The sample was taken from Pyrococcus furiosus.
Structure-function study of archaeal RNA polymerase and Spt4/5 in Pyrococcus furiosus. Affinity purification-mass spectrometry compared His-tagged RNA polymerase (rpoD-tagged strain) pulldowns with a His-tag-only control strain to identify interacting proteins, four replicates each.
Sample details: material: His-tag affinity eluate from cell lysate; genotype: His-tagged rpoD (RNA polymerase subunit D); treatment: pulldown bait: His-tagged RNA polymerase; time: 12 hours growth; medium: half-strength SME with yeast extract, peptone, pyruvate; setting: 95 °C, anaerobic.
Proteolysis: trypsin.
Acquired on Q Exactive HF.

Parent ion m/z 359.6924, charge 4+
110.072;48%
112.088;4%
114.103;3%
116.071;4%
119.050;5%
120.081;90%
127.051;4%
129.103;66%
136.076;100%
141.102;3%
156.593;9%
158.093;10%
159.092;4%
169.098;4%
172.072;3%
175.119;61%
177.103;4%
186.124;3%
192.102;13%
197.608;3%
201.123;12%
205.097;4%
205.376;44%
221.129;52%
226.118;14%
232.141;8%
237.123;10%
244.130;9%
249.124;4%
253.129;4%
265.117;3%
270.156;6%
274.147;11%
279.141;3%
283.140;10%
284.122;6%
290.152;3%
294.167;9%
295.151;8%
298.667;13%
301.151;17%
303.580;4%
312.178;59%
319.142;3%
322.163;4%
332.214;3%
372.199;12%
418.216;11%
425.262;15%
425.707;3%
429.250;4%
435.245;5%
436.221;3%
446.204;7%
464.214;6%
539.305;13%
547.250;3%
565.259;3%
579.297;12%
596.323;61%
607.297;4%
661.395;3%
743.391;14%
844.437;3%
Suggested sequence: KGDKYTFGNIHR
Assignment confidence: 99%
Mods: none | Precursor mass error: +2.6 ppm | From protein: DNA-directed RNA polymerase subunit beta (PF1564, Q8U0M3) | Position in protein: 378-389 | Taxon: Pyrococcus furiosus
Identified fragments: 110.072 is imm(H), 112.088 is imm(R-NH3), 120.081 is imm(F), 136.076 is imm(Y), 156.593 is y2++, 158.093 is y1-NH3, 169.098 is b2-NH3, 172.072 is internal-GN, 175.119 is y1, 177.103 is internal-FG-CO, 186.124 is b2, 205.097 is internal-FG, 221.129 is internal-TF-CO, 237.123 is internal-YT-CO, 244.130 is internal-DK, 249.124 is internal-TF, 265.117 is internal-YT, 270.156 is y4++, 283.140 is b3-H2O, 284.122 is b3-NH3, 290.152 is y5-NH3++, 294.167 is y2-H2O, 295.151 is y2-NH3, 298.667 is y5++, 301.151 is b3, 312.178 is y2, 319.142 is internal-FGN, 372.199 is y6++, 425.262 is y3, 429.250 is b4, 464.214 is internal-GDKY, 539.305 is y4, 579.297 is y5-NH3, 596.323 is y5, 743.391 is y6, 844.437 is y7